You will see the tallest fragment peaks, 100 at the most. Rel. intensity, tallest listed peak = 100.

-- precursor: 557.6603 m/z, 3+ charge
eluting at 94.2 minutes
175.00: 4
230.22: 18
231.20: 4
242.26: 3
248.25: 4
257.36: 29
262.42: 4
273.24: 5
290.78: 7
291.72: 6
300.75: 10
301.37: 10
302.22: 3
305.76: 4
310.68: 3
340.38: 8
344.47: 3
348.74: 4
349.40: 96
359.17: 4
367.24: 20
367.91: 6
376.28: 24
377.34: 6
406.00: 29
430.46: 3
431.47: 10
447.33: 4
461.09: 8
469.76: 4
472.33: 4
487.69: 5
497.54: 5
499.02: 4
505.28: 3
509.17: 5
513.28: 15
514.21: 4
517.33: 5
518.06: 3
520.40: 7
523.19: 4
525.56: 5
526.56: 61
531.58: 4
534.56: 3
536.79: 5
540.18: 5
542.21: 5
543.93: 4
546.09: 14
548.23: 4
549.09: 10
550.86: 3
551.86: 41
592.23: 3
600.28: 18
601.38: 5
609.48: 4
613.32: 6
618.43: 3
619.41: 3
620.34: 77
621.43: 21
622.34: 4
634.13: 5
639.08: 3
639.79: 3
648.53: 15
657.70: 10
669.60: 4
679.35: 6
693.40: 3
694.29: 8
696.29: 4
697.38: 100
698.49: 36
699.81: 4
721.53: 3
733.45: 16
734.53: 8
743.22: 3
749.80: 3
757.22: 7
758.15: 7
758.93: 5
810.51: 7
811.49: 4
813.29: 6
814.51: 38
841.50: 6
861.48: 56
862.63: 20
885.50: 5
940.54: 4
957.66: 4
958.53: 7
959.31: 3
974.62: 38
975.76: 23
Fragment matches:
y2++	257.36
y3++	300.75
y4++	349.40
b5++	367.24
y1	376.28
y1 isotope	377.34
y5++	406.00
b6++	431.47
y6++	469.76
b3	505.28
y2	513.28
y2 isotope	514.21
y7++	526.56
p-H2O+++	551.86
y3	600.28
y3 isotope	601.38
b4	620.34
b4 isotope	621.43
b10++ or y9-H2O++	648.53
y9++	657.70
y4	697.38
y4 isotope	698.49
b5	733.45
b5 isotope	734.53
y5	810.51
y5 isotope	811.49
b6	861.48
b6 isotope	862.63
b7	974.62
b7 isotope	975.76
Candidate peptides: {"(+229.16)-GAFDIQLPSHK(+229.16)": 0.99}
Modifications: a TMT 6/10/11-plex tag on the N-terminus and a TMT 6/10/11-plex tag on K11 | Calculated mass: 1669.9557 Da | Precursor error: +2.0 ppm | Explained intensity: 68% | Bonds covered: 9 of 10 | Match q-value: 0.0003 | Species: Paratrimastix pyriformis | Neutral mass: 1669.959 Da

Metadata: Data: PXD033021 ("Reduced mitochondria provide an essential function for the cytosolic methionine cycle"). Derived from Paratrimastix pyriformis. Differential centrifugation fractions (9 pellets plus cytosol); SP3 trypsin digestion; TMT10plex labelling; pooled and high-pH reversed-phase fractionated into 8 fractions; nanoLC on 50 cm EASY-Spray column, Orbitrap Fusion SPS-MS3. Sample conditions: material: cells; tmt channels: differential centrifugation subcellular fractions (LOPIT). Proteins were subjected to digestion with trypsin. Measured on Orbitrap Fusion (CID). Fragment tolerance: 0.5 m/z.